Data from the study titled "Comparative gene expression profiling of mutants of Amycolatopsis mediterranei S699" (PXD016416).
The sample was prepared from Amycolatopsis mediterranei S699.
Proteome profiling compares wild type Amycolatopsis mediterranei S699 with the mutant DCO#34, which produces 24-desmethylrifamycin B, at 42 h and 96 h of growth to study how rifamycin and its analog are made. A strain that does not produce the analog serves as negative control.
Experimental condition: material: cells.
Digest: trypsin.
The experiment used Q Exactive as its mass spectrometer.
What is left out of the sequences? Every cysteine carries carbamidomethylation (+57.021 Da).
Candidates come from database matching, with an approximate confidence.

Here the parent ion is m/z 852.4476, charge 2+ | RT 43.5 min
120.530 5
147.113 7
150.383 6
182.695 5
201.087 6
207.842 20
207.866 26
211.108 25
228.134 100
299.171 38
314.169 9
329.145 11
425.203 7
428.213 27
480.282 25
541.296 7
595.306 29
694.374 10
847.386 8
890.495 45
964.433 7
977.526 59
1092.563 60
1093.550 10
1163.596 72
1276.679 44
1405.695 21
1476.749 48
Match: VQAELADSPVVDYAVK
Estimated confidence: high, 99%
Mods: none; Elemental formula: C76H122N18O26; Intensity explained: 84%; Protein match: ABC transporter substrate-binding protein (RAM_47230, A0A9R0P7T3); Protein positions: 214-229; Taxon: Amycolatopsis mediterranei; Precursor neutral mass: 1702.881 Da; Residues the ladder does not order: V1-Q2, P9-V10, Y13-V15
What each peak is: y1 at 147.11 | AE internal at 201.09 | b2-NH3 at 211.11 | b2 at 228.13 | b3 at 299.17 | AEL internal at 314.17 | QAE internal at 329.15 | b4 at 428.21 | y4 at 480.28 | b5 at 541.30 | y5 at 595.31 | y6 at 694.37 | y8 at 890.50 | y9 at 977.53 | y10 at 1092.56 | y11 at 1163.60 | y12 at 1276.68 | y14 at 1476.75